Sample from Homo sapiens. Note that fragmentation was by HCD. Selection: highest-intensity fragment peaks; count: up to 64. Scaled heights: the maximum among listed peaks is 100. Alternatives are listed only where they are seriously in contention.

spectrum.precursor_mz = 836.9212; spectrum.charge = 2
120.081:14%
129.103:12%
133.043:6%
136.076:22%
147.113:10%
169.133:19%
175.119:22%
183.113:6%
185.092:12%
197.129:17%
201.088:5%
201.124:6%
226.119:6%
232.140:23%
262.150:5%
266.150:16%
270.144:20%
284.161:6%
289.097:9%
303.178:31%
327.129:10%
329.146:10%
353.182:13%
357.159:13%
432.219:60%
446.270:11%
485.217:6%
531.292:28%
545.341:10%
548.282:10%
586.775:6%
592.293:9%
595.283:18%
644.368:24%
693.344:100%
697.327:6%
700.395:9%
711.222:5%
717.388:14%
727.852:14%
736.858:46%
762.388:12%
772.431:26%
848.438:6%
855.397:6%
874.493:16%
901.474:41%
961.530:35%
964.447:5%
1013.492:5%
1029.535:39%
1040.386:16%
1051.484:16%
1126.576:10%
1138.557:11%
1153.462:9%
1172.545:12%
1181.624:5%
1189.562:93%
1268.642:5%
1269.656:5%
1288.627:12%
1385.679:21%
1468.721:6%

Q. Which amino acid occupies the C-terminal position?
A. That is arginine (R).

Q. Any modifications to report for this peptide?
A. Yes, it bears carbamidomethylation on C6.

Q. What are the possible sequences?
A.
* ISSPVC(cam)QEQLVEAGR	0.99

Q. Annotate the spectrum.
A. 175.12 y1 | 232.14 y2 | 303.18 y3 | 432.22 y4 | 531.29 y5 | 644.37 y6 | 772.43 y7 | 901.47 y8 | 1029.54 y9 | 1189.56 y10 | 595.28 y10++ | 1288.63 y11 | 1385.68 y12 | 693.34 y12++ | 736.86 y13++ | 201.12 b2 | 1172.55 y10-NH3 | 586.78 y10-NH3++ | 727.85 y13-H2O++ | 183.11 b2-H2O | 270.14 b3-H2O | 169.13 internal PV-CO | 185.09 internal SP | 197.13 internal PV | 201.09 internal EA | 266.15 internal SPV-H2O | 284.16 internal SPV | 289.10 internal C(cam)Q | 357.16 internal PVC(cam) | 485.22 internal PVC(cam)Q | 133.04 imm C(cam)

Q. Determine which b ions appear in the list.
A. b2.

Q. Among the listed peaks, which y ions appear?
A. y1, y2, y3, y4, y5, y6, y7, y8, y9, y10, y11, y12 and y13.

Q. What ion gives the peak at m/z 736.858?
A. The ion observed at m/z 736.858 is y13++. It represents the last 13 residues (SPVCQEQLVEAGR), charge 2+.

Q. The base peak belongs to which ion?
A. The annotation at m/z 693.344 is y12++, which stands for the last 12 residues (PVCQEQLVEAGR), charge 2+.